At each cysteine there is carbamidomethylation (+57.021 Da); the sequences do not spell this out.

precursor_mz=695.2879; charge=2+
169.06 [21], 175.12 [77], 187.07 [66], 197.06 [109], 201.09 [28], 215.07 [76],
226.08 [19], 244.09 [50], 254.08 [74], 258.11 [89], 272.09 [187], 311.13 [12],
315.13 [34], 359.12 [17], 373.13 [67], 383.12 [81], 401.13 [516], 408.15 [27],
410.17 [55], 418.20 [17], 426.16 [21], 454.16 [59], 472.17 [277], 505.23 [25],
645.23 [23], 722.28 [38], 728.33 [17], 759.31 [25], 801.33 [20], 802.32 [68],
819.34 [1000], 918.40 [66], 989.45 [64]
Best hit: (ac)-DGGEAVPGCSGGER
Estimated probability: 0.85
PTMs: acetylation on the N-terminus
Theoretical neutral mass: 1388.5627 Da
Precursor mass error: -1.0 ppm
Explained intensity: 94%
Bond coverage: 9 of 13
Peak labels: 819.34 = y8, 401.13 = b4, 472.17 = b5, 272.09 = b3, 197.06 = b2-H2O, 258.11 = int. GEA, 383.12 = b4-H2O, 175.12 = y1, 215.07 = b2, 254.08 = b3-H2O, 802.32 = y8-NH3, 373.13 = a4, 187.07 = a2, 918.40 = y9, 989.45 = y10, 454.16 = b5-H2O, 410.17 = y8++, 244.09 = a3, 722.28 = y7, 201.09 = int. EA, 505.23 = y5, 801.33 = y8-H2O, 418.20 = y4

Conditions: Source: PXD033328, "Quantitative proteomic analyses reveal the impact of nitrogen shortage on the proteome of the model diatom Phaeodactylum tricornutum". Sample: Phaeodactylum tricornutum. Experimental condition: strain: Pt1 CCMP2561; material: cells; time: 7 days. Proteins were digested with trypsin. Data were collected with HCD fragmentation on Q Exactive HF.